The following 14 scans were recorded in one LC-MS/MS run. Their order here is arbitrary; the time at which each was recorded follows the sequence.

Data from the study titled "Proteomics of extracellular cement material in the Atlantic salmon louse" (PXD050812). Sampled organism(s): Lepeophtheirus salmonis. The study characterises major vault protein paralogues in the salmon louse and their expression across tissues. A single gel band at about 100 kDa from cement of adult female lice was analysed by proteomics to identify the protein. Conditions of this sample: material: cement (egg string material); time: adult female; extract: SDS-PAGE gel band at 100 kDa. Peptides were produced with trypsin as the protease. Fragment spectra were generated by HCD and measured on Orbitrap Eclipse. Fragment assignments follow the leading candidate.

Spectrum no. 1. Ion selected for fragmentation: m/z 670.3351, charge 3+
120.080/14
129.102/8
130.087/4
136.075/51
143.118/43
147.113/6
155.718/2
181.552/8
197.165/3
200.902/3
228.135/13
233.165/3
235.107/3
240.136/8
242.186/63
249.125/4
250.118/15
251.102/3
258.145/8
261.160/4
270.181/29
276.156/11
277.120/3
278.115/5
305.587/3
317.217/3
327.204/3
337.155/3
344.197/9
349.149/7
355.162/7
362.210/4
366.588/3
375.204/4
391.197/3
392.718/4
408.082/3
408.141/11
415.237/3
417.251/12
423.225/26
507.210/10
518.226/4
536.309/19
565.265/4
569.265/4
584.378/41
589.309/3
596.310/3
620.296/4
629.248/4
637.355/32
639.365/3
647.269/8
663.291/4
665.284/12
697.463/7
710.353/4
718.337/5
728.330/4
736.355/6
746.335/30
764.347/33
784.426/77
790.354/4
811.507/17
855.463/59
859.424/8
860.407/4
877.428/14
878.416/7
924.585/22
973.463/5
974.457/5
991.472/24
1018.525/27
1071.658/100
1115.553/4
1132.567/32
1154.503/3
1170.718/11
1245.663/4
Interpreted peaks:
147.113: y1 +K
276.156: y2 +E
423.225: y3 +F
536.309: y4 +L
637.355: y5 +T
784.426: y6 +F
392.718: y6++
855.463: y7 +A
1018.525: y8 +Y
1132.567: y9 +N
1245.663: y10 +I
258.145: b2 +EK
665.284: b5 +DYE
764.347: b6 +V
877.428: b7 +I
991.472: b8 +N
129.102: y1-H2O
130.087: y1-NH3
1115.553: y9-NH3
240.136: b2-H2O
355.162: b3-H2O
518.226: b4-H2O
647.269: b5-H2O
746.335: b6-H2O
859.424: b7-H2O
860.407: b7-NH3
973.463: b8-H2O
974.457: b8-NH3
569.265: b9-NH3++
736.355: a6
228.135: int(IN)
233.165: int(LF-CO)
235.107: int(YA)
249.125: int(FT)
250.118: int(NY-CO)
261.160: int(LF)
277.120: int(FE)
278.115: int(NY)
327.204: int(VIN)
344.197: int(FTL-H2O)
349.149: int(NYA)
362.210: int(FTL)
391.197: int(INY)
408.141: int(DYE)
507.210: int(DYEV)
120.080: imm(F)
136.075: imm(Y)
Best match: EKDYEVINYAFTLFEK (very strong, 99%)
Eluted at 86.6 min

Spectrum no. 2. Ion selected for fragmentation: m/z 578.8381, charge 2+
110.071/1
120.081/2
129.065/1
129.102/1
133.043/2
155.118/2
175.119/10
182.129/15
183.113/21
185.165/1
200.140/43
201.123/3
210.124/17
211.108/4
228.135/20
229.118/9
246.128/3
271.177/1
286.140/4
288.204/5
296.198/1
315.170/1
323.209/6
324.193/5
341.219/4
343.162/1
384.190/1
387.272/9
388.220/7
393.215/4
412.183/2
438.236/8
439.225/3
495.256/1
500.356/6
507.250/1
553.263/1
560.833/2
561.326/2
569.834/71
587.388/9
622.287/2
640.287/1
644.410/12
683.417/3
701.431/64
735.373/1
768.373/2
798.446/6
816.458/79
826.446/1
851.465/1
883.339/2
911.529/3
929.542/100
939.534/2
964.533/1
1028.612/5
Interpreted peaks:
175.119: y1 +R
288.204: y2 +I
387.272: y3 +V
500.356: y4 +I
587.388: y5 +S
644.410: y6 +G
701.431: y7 +G
816.458: y8 +D
929.542: y9 +L
1028.612: y10 +V
228.135: b2 +QV
341.219: b3 +L
271.177: y2-NH3
683.417: y7-H2O
798.446: y8-H2O
911.529: y9-H2O
210.124: b2-H2O
211.108: b2-NH3
323.209: b3-H2O
324.193: b3-NH3
438.236: b4-H2O
495.256: b5-H2O
553.263: b6-NH3
851.465: b9-H2O
200.140: a2
569.834: precursor-H2O++
183.113: int(SI-H2O)
201.123: int(SI)
229.118: int(LD)
286.140: int(LDG)
343.162: int(LDGG)
Best match: QVLDGGSIVIR (very strong, 99%)
Eluted at 47.0 min

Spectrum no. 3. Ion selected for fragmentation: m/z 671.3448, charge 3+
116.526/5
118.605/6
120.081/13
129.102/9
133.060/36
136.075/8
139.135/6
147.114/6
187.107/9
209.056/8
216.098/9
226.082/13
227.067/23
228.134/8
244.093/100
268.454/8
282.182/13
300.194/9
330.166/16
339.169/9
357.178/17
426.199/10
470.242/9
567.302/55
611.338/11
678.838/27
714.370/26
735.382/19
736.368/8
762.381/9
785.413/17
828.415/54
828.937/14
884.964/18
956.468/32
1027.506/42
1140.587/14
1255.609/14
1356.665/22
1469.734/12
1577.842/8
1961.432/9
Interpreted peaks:
470.242: y4
567.302: y5 +P
714.370: y6 +F
828.415: y7 +N
956.468: y8 +Q
1027.506: y9 +A
1140.587: y10 +I
1255.609: y11 +D
1356.665: y12 +T
678.838: y12++
1469.734: y13 +L
735.382: y13++
884.964: y16++ +LSV
244.093: b2 +DQ
357.178: b3 +L
226.082: b2-H2O
227.067: b2-NH3
339.169: b3-H2O
426.199: b4-H2O
216.098: a2
187.107: int(SV)
282.182: int(LSV-H2O)
300.194: int(LSV)
330.166: int(LTD)
120.081: imm(F)
Best match: DQLSVLTDIAQNFPSHAR (very strong, 99%)
Eluted at 83.3 min

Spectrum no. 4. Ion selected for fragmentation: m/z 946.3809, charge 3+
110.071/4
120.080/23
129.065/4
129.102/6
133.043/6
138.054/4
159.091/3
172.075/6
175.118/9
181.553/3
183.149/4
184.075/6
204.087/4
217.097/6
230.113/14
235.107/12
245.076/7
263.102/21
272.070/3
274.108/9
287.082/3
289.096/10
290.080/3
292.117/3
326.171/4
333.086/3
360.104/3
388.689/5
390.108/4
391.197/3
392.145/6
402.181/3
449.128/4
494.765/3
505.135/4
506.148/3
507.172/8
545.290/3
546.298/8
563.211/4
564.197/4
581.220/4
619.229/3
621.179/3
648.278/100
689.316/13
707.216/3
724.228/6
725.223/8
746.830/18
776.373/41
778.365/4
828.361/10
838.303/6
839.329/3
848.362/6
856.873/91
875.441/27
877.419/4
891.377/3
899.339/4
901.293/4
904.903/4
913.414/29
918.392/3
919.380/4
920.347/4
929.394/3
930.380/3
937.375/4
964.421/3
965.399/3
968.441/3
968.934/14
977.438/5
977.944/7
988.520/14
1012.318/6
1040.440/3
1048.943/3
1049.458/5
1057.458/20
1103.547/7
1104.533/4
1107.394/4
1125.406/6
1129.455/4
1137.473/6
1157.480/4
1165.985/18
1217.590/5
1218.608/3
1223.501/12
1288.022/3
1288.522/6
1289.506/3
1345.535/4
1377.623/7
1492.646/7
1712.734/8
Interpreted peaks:
175.118: y1 +R
391.197: y3 +SE
648.278: y5 +PC[Carbamidomethyl]
776.373: y6 +K
388.689: y6++
875.441: y7 +V
988.520: y8 +I
494.765: y8++
1103.547: y9 +D
1217.590: y10 +N
1377.623: y11 +C[Carbamidomethyl]
689.316: y11++
1492.646: y12 +D
746.830: y12++
828.361: y13++ +Y
1712.734: y14 +G
856.873: y14++
913.414: y15++ +I
977.438: y16++ +Q
1057.458: y17++ +C[Carbamidomethyl]
1137.473: y18++ +C[Carbamidomethyl]
1165.985: y19++ +G
1223.501: y20++ +D
1288.022: y21++ +E
1345.535: y22++ +D
263.102: b2 +FD
392.145: b3 +E
507.172: b4 +D
564.197: b5 +G
724.228: b6 +C[Carbamidomethyl]
1012.318: b8 +C[Carbamidomethyl]Q
1125.406: b9 +I
848.362: y14-NH3++
904.903: y15-NH3++
968.441: y16-H2O++
968.934: y16-NH3++
1048.943: y17-NH3++
1157.480: y19-NH3++
1107.394: b9-H2O
235.107: a2
245.076: int(DE)
289.096: int(C[Carbamidomethyl]Q)
333.086: int(DGC[Carbamidomethyl])
360.104: int(DED)
390.108: int(DC[Carbamidomethyl]N)
402.181: int(C[Carbamidomethyl]QI)
449.128: int(C[Carbamidomethyl]C[Carbamidomethyl]Q)
505.135: int(DC[Carbamidomethyl]ND)
506.148: int(GC[Carbamidomethyl]C[Carbamidomethyl]Q)
120.080: imm(F)
133.043: imm(C(cam))
977.944: y16++ 13C
1288.522: y21++ 13C
Best match: FDEDGC[Carbamidomethyl]C[Carbamidomethyl]QIGYDC[Carbamidomethyl]NDIVKPC[Carbamidomethyl]SER (very strong, 99%)
Eluted at 48.7 min

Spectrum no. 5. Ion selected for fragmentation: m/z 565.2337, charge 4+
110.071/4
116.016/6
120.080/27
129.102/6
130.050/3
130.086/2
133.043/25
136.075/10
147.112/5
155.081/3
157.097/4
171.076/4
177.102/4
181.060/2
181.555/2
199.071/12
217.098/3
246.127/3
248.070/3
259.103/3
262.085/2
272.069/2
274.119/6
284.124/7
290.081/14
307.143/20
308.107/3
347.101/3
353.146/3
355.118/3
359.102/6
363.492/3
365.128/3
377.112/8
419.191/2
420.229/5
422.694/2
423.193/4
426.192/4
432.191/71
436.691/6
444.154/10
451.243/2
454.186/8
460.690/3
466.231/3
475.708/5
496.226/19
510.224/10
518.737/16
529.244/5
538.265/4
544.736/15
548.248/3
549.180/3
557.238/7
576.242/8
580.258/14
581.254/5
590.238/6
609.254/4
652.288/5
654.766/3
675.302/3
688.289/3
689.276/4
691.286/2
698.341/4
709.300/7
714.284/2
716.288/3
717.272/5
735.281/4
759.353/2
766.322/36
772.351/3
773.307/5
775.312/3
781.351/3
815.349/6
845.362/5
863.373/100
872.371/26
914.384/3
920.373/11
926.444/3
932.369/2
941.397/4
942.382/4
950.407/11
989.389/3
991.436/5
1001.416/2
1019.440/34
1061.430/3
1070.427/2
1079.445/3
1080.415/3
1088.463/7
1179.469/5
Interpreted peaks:
147.112: y1 +K
307.143: y2 +C[Carbamidomethyl]
420.229: y3 +I
580.258: y4 +C[Carbamidomethyl]
709.300: y5 +E
766.322: y6 +G
863.373: y7 +P
432.191: y7++
950.407: y8 +S
475.708: y8++
1079.445: y9 +E
157.097: b2 +VG
454.186: b4 +C[Carbamidomethyl]H
652.288: b6 +PT
815.349: b7 +Y
872.371: b8 +G
436.691: b8++
1019.440: b9 +F
510.224: b9++
1179.469: b10 +C[Carbamidomethyl]
590.238: b10++
654.766: b11++ +E
775.312: b14++ +SPG
130.086: y1-NH3
691.286: y5-H2O
845.362: y7-H2O
1061.430: y9-H2O
689.276: b12-H2O++
129.102: a2
426.192: a4
155.081: int(PG)
246.127: int(C[Carbamidomethyl]I-CO)
262.085: int(C[Carbamidomethyl]E-CO)
272.069: int(C[Carbamidomethyl]E-H2O)
274.119: int(C[Carbamidomethyl]I)
284.124: int(PGE)
290.081: int(C[Carbamidomethyl]E)
308.107: int(FC[Carbamidomethyl])
347.101: int(GEC[Carbamidomethyl])
355.118: int(GC[Carbamidomethyl]H)
359.102: int(C[Carbamidomethyl]ES-H2O)
365.128: int(GFC[Carbamidomethyl])
377.112: int(C[Carbamidomethyl]ES)
419.191: int(PTYG)
444.154: int(PGEC[Carbamidomethyl])
557.238: int(PGEC[Carbamidomethyl]I)
717.272: int(PGEC[Carbamidomethyl]IC[Carbamidomethyl])
110.071: imm(H)
120.080: imm(F)
133.043: imm(C(cam))
136.075: imm(Y)
Best match: VGC[Carbamidomethyl]HPTYGFC[Carbamidomethyl]ESPGEC[Carbamidomethyl]IC[Carbamidomethyl]K (very strong, 99%)
Eluted at 38.1 min

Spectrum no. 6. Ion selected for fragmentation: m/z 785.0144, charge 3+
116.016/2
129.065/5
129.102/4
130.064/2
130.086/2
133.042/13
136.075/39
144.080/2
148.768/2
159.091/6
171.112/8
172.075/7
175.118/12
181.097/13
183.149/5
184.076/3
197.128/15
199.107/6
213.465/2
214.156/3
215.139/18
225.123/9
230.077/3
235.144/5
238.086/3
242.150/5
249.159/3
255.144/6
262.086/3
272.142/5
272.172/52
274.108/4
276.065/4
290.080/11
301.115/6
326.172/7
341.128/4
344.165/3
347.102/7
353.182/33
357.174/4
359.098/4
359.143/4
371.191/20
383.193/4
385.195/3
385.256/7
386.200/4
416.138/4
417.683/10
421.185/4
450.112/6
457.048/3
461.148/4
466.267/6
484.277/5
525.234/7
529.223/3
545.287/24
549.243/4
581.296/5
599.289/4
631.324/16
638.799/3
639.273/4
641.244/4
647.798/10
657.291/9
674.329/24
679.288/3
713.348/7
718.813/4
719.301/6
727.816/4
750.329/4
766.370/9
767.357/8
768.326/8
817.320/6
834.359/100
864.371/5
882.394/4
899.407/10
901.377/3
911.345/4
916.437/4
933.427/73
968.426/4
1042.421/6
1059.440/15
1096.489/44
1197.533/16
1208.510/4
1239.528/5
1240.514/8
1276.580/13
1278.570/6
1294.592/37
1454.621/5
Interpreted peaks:
175.118: y1 +R
272.172: y2 +P
385.256: y3 +I
545.287: y4 +C[Carbamidomethyl]
674.329: y5 +E
834.359: y6 +C[Carbamidomethyl]
417.683: y6++
933.427: y7 +V
1096.489: y8 +Y
1197.533: y9 +T
1294.592: y10 +P
647.798: y10++
1454.621: y11 +C[Carbamidomethyl]
727.816: y11++
371.191: b3 +EIQ
484.277: b4 +L
713.348: b6 +DN
899.407: b8 +AD
1059.440: b9 +C[Carbamidomethyl]
255.144: y2-NH3
1276.580: y10-H2O
638.799: y10-H2O++
718.813: y11-H2O++
719.301: y11-NH3++
225.123: b2-H2O
353.182: b3-H2O
466.267: b4-H2O
581.296: b5-H2O
766.370: b7-H2O
767.357: b7-NH3
1042.421: b9-NH3
1239.528: b11-H2O
1240.514: b11-NH3
215.139: a2
171.112: int(PT-CO)
181.097: int(PT-H2O)
199.107: int(PT)
214.156: int(IQ-CO)
230.077: int(DN)
242.150: int(IQ)
262.086: int(C[Carbamidomethyl]E-CO)
276.065: int(DC[Carbamidomethyl])
290.080: int(C[Carbamidomethyl]E)
301.115: int(DNA)
347.102: int(ADC[Carbamidomethyl])
357.174: int(QLD)
416.138: int(DNAD)
450.112: int(C[Carbamidomethyl]EC[Carbamidomethyl])
461.148: int(NADC[Carbamidomethyl])
133.042: imm(C(cam))
136.075: imm(Y)
Best match: EIQLDNADC[Carbamidomethyl]PTYVC[Carbamidomethyl]EC[Carbamidomethyl]IPR (very strong, 99%)
Eluted at 65.3 min

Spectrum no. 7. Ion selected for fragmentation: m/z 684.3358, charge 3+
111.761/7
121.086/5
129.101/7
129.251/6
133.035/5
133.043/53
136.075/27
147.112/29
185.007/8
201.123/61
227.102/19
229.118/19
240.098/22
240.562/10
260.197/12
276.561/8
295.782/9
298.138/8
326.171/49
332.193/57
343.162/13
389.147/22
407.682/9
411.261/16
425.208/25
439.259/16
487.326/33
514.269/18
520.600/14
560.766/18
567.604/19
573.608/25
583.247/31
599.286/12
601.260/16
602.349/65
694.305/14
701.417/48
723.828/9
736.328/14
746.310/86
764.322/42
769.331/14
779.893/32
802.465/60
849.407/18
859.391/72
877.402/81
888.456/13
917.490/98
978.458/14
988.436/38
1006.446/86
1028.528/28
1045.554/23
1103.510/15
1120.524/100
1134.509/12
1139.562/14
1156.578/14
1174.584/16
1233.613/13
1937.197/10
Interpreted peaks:
147.112: y1 +K
260.197: y2 +I
487.326: y4 +NL
602.349: y5 +D
701.417: y6 +V
802.465: y7 +T
917.490: y8 +D
1045.554: y9 +Q
1174.584: y10 +E
601.260: b5
764.322: b6 +Y
877.402: b7 +L
1006.446: b8 +E
1134.509: b9 +Q
129.101: y1-H2O
1028.528: y9-NH3
514.269: y9-H2O++
1156.578: y10-H2O
888.456: y15-NH3++
583.247: b5-H2O
746.310: b6-H2O
859.391: b7-H2O
988.436: b8-H2O
736.328: a6
849.407: a7
201.123: int(TV)
343.162: int(DNL)
136.075: imm(Y)
Best match: EEARDYLEQDTVDNLIK (very strong, 99%)
Eluted at 63.4 min

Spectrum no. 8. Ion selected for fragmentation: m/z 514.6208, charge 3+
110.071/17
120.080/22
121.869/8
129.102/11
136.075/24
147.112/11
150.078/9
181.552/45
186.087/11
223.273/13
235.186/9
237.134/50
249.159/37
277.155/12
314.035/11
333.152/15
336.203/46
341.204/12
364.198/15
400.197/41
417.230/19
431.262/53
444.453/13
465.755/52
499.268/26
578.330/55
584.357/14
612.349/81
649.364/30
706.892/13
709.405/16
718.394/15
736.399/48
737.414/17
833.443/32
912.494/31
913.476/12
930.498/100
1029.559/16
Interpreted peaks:
147.112: y1 +K
431.262: y4 +GQV
578.330: y5 +F
649.364: y6 +A
736.399: y7 +S
833.443: y8 +P
417.230: y8++
930.498: y9 +P
465.755: y9++
1029.559: y10 +V
277.155: b2 +IY
612.349: b5 +VHV
709.405: b6 +P
129.102: y1-H2O
718.394: y7-H2O
912.494: y9-H2O
913.476: y9-NH3
249.159: a2
584.357: a5
186.087: int(GQ)
237.134: int(VH)
333.152: int(FGQ)
336.203: int(VHV)
400.197: int(YVH)
499.268: int(YVHV)
110.071: imm(H)
120.080: imm(F)
136.075: imm(Y)
Best match: IYVHVPPSAFGQVK (very strong, 99%)
Eluted at 45.7 min

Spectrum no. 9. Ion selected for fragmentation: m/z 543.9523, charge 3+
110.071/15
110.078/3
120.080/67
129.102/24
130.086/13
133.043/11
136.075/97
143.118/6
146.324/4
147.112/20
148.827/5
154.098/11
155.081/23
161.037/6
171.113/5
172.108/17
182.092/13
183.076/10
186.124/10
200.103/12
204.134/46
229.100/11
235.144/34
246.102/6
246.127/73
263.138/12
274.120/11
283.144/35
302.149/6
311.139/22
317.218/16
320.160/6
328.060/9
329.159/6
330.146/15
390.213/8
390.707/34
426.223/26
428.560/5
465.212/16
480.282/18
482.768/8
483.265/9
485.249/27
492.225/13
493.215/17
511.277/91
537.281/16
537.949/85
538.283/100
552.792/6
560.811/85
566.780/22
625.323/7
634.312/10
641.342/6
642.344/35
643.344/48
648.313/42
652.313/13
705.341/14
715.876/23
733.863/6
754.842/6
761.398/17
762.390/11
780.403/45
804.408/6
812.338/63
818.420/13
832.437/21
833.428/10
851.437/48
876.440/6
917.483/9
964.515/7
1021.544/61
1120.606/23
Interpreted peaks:
147.112: y1 +K
204.134: y2 +G
317.218: y3 +L
480.282: y4 +Y
643.344: y5 +Y
780.403: y6 +H
390.707: y6++
851.437: y7 +A
426.223: y7++
964.515: y8 +L
482.768: y8++
1021.544: y9 +G
511.277: y9++
1120.606: y10 +V
560.811: y10++
642.344: y11++ +Y
428.560: y11+++
715.876: y12++ +F
200.103: b2 +QA
129.102: y1-H2O
130.086: y1-NH3
186.124: y2-H2O
182.092: b2-H2O
183.076: b2-NH3
329.159: b3-H2O
330.146: b3-NH3
492.225: b4-H2O
648.313: b6-H2O
761.398: b7-H2O
832.437: b8-H2O
485.249: b9-H2O++
566.780: b10-H2O++
705.341: b12-NH3++
733.863: b13-NH3++
172.108: a2
537.949: precursor-H2O+++
143.118: int(GL-CO)
171.113: int(GL)
235.144: int(YV-CO)
263.138: int(YV)
283.144: int(FY-CO)
311.139: int(FY)
320.160: int(YVG)
110.071: imm(H)
120.080: imm(F)
136.075: imm(Y)
483.265: y8++ 13C
538.283: precursor-H2O+++ 13C
Best match: QAFYVGLAHYYLGK (very strong, 99%)
Eluted at 71.3 min

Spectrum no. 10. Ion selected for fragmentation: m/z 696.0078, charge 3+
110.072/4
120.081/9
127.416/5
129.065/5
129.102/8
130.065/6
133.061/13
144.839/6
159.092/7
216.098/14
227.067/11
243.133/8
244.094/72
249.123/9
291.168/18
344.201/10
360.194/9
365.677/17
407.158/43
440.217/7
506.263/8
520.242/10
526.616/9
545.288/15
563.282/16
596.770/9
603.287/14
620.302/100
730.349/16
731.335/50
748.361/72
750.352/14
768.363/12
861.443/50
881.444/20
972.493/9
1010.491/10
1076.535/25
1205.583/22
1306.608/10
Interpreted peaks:
291.168: y3 +GSK
506.263: y5 +SQ
563.282: y6 +G
620.302: y7 +G
748.361: y8 +Q
861.443: y9 +I
1076.535: y11 +SQ
1205.583: y12 +E
603.287: y12++
244.094: b2 +DQ
407.158: b3 +Y
520.242: b4 +I
768.363: b6 +TF
881.444: b7 +L
1010.491: b8 +E
129.102: y1-H2O
730.349: y8-H2O
731.335: y8-NH3
365.677: y8-H2O++
227.067: b2-NH3
750.352: b6-H2O
216.098: a2
243.133: int(LE)
249.123: int(TF)
120.081: imm(F)
Best match: DQYITFLESQIQGGSQGSK (very strong, 99%)
Eluted at 83.9 min

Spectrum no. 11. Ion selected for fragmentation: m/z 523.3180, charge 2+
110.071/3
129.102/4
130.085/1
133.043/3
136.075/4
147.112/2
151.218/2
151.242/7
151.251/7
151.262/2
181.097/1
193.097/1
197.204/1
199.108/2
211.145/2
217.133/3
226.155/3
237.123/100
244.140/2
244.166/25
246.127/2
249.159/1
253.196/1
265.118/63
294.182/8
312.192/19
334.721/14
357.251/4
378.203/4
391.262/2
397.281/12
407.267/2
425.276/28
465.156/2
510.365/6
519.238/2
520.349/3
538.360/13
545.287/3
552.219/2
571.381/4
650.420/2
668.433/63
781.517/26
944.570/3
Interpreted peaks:
147.112: y1 +K
244.166: y2 +P
357.251: y3 +I
571.381: y5 +TL
668.433: y6 +P
334.721: y6++
781.517: y7 +L
391.262: y7++
265.118: b2 +TY
378.203: b3 +L
129.102: y1-H2O
130.085: y1-NH3
226.155: y2-H2O
650.420: y6-H2O
237.123: a2
181.097: int(PT-H2O)
199.108: int(PT)
211.145: int(LP)
294.182: int(LPT-H2O)
312.192: int(LPT)
425.276: int(LPTL)
136.075: imm(Y)
Best match: TYLPTLIPK (very strong, 99%)
Eluted at 58.5 min

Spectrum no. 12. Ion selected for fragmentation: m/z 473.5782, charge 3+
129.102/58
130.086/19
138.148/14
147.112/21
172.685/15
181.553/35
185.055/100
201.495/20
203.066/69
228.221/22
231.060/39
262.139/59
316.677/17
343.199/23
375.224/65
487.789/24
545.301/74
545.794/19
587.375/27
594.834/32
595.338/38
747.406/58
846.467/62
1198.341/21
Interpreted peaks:
147.112: y1 +K
262.139: y2 +D
375.224: y3 +L
587.375: y5 +LV
747.406: y6 +C[Carbamidomethyl]
846.467: y7 +V
487.789: y8++ +K
545.301: y9++ +D
594.834: y10++ +V
231.060: b2 +DD
129.102: y1-H2O
130.086: y1-NH3
203.066: a2
343.199: int(VDK)
595.338: y10++ 13C
Best match: DDVDKVC[Carbamidomethyl]LVLDK (very strong, 99%)
Eluted at 47.8 min

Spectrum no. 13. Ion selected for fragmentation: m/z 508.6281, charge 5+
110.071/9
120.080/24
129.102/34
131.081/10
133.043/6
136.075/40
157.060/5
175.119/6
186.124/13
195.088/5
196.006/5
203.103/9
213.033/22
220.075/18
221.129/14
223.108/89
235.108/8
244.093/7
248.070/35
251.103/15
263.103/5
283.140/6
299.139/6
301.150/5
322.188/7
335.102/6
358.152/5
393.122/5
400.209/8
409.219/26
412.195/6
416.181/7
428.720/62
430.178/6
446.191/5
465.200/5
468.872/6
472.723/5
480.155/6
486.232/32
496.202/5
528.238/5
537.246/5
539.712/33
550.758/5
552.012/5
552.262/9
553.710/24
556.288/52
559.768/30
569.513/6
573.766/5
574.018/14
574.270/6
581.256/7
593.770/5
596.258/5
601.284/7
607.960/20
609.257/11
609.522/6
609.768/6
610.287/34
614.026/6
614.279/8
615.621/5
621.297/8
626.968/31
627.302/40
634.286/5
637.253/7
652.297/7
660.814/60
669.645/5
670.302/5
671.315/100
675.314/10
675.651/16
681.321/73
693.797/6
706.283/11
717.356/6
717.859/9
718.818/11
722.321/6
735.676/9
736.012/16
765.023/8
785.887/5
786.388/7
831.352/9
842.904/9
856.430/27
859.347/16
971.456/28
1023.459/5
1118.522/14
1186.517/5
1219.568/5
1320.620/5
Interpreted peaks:
175.119: y1 +R
322.188: y2 +F
409.219: y3 +S
556.288: y4 +F
671.315: y5 +D
400.209: y6++ +K
856.430: y7 +G
428.720: y7++
971.456: y8 +D
486.232: y8++
1118.522: y9 +F
559.768: y9++
1219.568: y10 +T
610.287: y10++
1320.620: y11 +T
660.814: y11++
717.356: y12++ +I
785.887: y13++ +H
842.904: y14++ +N
607.960: y15+++ +H
626.968: y16+++ +G
681.321: y17+++ +Y
735.676: y18+++ +Y
248.070: b2 +SC[Carbamidomethyl]
335.102: b3 +S
553.710: b9++
550.758: y9-H2O++
601.284: y10-H2O++
652.297: y11-NH3++
480.155: b4-H2O
220.075: a2
186.124: int(GK)
195.088: int(GH)
203.103: int(TT)
223.108: int(SY-CO)
235.108: int(FS)
251.103: int(SY)
263.103: int(FD)
301.150: int(DGK)
358.152: int(YGH)
446.191: int(GHNH)
465.200: int(TTFD)
110.071: imm(H)
120.080: imm(F)
133.043: imm(C(cam))
136.075: imm(Y)
627.302: y16+++ 13C
717.859: y12++ 13C
736.012: y18+++ 13C
786.388: y13++ 13C
Best match: SC[Carbamidomethyl]SYYGHNHITTFDGKDFSFR (very strong, 99%)
Eluted at 45.0 min

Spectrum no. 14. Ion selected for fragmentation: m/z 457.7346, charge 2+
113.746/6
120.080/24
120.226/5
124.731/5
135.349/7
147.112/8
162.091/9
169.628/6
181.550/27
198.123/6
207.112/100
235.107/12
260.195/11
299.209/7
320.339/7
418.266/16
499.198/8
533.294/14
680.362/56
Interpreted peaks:
147.112: y1 +K
260.195: y2 +L
418.266: y4 +GT
533.294: y5 +D
680.362: y6 +F
235.107: b2 +SF
207.112: a2
120.080: imm(F)
Best match: SFFDGTLK (very strong, 99%)
Eluted at 53.2 min